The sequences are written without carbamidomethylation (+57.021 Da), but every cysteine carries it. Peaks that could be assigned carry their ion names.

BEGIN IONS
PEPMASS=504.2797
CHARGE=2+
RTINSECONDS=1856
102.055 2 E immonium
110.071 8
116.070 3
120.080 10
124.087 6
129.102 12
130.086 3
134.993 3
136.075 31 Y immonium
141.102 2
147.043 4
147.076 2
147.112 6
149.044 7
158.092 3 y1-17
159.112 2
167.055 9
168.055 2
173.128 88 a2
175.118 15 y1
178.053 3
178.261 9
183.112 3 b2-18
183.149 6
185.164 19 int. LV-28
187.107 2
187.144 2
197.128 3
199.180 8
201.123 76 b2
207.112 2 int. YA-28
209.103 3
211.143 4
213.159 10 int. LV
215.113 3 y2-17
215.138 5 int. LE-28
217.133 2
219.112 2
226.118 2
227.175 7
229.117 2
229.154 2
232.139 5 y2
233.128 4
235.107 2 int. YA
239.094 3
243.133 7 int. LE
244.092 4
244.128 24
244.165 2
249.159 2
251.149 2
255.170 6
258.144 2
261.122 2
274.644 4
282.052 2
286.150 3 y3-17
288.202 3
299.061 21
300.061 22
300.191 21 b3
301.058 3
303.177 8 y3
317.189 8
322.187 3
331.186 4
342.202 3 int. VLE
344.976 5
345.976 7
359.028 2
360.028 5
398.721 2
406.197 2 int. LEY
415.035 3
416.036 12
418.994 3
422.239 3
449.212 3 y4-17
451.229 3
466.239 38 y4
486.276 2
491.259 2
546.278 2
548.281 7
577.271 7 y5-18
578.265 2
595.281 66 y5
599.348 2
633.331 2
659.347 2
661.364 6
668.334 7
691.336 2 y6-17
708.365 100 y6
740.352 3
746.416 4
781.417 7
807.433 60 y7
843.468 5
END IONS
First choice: SLVLEYAGR
Match probability: 99%
PTMs: none; Chemical formula: C45H74N12O14; Bond coverage: 7 of 8; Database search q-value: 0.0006; Order not shown by the fragments: S1-L2

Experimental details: Protease: trypsin. Fragment spectra were generated by HCD and measured on Orbitrap Fusion Lumos.